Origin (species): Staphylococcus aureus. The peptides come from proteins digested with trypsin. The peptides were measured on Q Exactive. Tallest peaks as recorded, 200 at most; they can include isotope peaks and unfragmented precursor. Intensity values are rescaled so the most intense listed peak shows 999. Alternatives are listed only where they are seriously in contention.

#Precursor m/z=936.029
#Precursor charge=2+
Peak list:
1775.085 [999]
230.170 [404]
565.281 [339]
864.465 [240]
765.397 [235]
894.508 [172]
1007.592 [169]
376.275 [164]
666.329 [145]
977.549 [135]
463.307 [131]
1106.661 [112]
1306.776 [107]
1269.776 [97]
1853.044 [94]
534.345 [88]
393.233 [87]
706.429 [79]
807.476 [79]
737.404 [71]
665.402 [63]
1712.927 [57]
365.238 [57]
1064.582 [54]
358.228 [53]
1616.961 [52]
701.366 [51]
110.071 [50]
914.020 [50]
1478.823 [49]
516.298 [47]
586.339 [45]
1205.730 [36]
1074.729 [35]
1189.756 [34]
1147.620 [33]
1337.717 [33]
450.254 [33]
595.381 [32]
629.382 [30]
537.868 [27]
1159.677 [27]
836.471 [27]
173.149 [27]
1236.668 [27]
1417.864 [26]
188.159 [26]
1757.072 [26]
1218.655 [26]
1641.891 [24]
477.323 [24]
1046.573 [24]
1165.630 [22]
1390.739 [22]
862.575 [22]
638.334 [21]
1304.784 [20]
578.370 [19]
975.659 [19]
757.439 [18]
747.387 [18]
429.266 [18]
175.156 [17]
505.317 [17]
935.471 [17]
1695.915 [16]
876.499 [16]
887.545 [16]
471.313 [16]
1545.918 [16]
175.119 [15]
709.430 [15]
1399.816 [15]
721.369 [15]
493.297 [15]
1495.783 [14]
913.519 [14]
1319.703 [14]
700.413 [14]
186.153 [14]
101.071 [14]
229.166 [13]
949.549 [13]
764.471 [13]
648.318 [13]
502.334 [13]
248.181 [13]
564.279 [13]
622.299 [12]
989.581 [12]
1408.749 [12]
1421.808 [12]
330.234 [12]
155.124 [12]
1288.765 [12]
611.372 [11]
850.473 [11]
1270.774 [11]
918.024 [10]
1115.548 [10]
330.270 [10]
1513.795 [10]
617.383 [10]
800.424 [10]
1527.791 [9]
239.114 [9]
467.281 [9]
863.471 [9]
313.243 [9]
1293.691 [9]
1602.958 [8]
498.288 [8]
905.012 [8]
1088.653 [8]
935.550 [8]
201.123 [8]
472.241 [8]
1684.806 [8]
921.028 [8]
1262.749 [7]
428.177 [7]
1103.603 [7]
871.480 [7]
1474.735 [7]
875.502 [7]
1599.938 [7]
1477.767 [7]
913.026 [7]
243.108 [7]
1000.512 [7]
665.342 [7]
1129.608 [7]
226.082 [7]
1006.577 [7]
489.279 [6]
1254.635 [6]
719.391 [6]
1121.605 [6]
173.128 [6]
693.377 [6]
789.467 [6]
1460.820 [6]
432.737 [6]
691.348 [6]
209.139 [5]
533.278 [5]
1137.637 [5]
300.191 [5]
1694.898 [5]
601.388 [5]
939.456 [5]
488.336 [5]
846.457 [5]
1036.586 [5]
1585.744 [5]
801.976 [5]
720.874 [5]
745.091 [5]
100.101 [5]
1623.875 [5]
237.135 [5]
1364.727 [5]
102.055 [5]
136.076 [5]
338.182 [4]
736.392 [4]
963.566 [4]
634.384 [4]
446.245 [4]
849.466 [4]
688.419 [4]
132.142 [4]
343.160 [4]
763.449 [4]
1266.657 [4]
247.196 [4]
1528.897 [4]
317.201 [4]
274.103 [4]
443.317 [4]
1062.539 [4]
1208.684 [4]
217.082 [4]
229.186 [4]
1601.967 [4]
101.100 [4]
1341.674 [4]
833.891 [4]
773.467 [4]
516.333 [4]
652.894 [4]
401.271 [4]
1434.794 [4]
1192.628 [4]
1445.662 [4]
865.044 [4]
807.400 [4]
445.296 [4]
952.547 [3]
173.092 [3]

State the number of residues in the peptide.
14 amino acid residues.

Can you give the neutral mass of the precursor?
The m/z less the proton mass (1.00728), all multiplied by 2, is 1870.043 Da.

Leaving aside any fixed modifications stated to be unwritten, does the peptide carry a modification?
Yes. Present: a TMT 6/10/11-plex tag on the N-terminus and a TMT 6/10/11-plex tag on K14.

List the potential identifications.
{"(tmt)-YGDTVVLSTATASK(tmt)": "confident, 99%"}

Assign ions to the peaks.
230.170 tag ion, 565.281 b(3)+, 864.465 b(6)+, 765.397 b(5)+, 894.508 y(7)+, 1007.592 y(8)+, 376.275 y(1)+, 666.329 b(4)+, 977.549 b(7)+, 463.307 y(2)+, 1106.661 y(9)+, 1306.776 y(11)+, 534.345 y(3)+, 393.233 b(1)+, 706.429 y(5)+, 807.476 y(6)+, 737.404 a(5)+, 365.238 a(1)+, 1064.582 b(8)+, 1478.823 y(13)+, 1205.730 y(10)+, 1147.620 b(9)-H2O+, 1337.717 b(11)+, 450.254 b(2)+, 836.471 a(6)+, 1236.668 b(10)+, 1218.655 b(10)-H2O+, 1046.573 b(8)-H2O+, 1165.630 b(9)+, 1390.739 b(12)-H2O+, 638.334 a(4)+, 747.387 b(5)-H2O+, 876.499 y(7)-H2O+, 1495.783 b(13)+, 1319.703 b(11)-H2O+, 949.549 a(7)+, 648.318 b(4)-H2O+, 989.581 y(8)-H2O+, 1408.749 b(12)+, 1421.808 y(12)+, 1288.765 y(11)-H2O+, 617.383 y(4)-H2O+, 1088.653 y(9)-H2O+, 201.123 int TV, 1477.767 b(13)-H2O+, 173.128 int TV-CO, 789.467 y(6)-H2O+, 1460.820 y(13)-H2O+, 1137.637 a(9)+, 300.191 int TVV, 846.457 b(6)-H2O+, 1036.586 a(8)+, 136.076 imm Y, 688.419 y(5)-H2O+, 274.103 int GDT, 217.082 int DT, 516.333 y(3)-H2O+, 445.296 y(2)-H2O+, 173.092 int TA